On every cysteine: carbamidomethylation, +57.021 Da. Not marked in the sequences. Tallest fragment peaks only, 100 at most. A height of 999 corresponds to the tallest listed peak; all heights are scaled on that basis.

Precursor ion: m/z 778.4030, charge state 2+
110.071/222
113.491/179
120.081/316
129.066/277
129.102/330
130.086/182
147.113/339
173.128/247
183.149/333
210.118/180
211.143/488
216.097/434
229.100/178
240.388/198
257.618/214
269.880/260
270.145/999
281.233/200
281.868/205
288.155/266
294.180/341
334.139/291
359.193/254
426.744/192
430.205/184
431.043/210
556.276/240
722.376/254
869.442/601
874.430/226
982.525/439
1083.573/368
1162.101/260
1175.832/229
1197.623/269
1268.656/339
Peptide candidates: {"SSLANTIFGEELFK": "firm"}
Modified residues: none
Elemental formula: C71H110N16O23
Calculated mass: 1554.7930 Da
Matched intensity: 60%
Backbone bonds with an ion: 8 of 13
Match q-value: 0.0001
Stretches of unproven order: S1-L3, G9-L12
Peaks accounted for:
147.113  y1+
294.180  y2+
722.376  y6+
869.442  y7+
982.525  y8+
1083.573  y9+
1197.623  y10+
1268.656  y11+
288.155  b3+
359.193  b4+
129.102  y1-H2O+
130.086  y1-NH3+
270.145  b3-H2O+
556.276  b6-H2O+
874.430  b9-NH3+
216.097  internal NT
334.139  internal FGE
120.081  immonium F

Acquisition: Organism: Sparus aurata. Conditions of this sample: material: skin mucus; treatment: hypoxia. Enzymatic digestion was performed using trypsin. Note that the instrument was Q Exactive.